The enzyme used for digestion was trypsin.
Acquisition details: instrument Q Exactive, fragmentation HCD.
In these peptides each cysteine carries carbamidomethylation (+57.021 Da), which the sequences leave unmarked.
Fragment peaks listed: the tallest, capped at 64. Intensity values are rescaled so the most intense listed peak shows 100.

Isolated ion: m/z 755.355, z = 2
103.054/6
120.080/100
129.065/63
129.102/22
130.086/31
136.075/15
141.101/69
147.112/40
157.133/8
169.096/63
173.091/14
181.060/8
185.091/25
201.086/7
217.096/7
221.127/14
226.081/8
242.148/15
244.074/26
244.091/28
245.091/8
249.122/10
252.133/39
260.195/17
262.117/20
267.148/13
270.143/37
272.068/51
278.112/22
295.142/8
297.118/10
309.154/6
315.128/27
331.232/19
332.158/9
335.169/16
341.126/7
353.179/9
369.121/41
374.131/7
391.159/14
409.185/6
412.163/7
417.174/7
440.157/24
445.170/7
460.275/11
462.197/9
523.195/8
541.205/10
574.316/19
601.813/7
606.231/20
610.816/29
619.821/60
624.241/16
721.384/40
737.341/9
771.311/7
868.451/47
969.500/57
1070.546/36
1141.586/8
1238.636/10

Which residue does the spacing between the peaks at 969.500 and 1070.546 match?
That is a gap of 101.046, so it matches threonine (T) (residue mass 101.048).

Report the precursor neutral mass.
Multiplying (m/z − 1.00728) by 2 gives a neutral mass of 1508.695 Da.

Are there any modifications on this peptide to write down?
Yes, the peptide bears cyclisation to pyroglutamate on the N-terminus.

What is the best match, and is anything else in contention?
[Gln->pyro-Glu]-QCPATTFFNEAIK
Confidence: firm

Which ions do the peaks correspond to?
F immonium	120.080
y(1)-H2O	129.102
y(1)-NH3	130.086
int(PA-CO)	141.101
y(1)	147.112
int(PA)	169.096
int(AT)	173.091
int(EA)	201.086
int(TF-CO)	221.127
int(NE-H2O)	226.081
a(2)	244.074
int(NE)	244.091
int(TF)	249.122
int(PAT-H2O)	252.133
y(2)	260.195
int(FN)	262.117
int(FF-CO)	267.148
int(PAT)	270.143
b(2)	272.068
int(FF)	295.142
int(NEA-H2O)	297.118
int(NEA)	315.128
y(3)	331.232
a(3)	341.126
b(3)	369.121
int(FNE)	391.159
int(FFN)	409.185
a(4)	412.163
b(4)	440.157
y(4)	460.275
int(FNEA)	462.197
b(5)-H2O	523.195
b(5)	541.205
y(5)	574.316
y(11)-H2O 2+	610.816
y(11) 2+	619.821
b(6)-H2O	624.241
y(6)	721.384
b(7)-H2O	771.311
y(7)	868.451
y(8)	969.500
y(9)	1070.546
y(10)	1141.586
y(11)	1238.636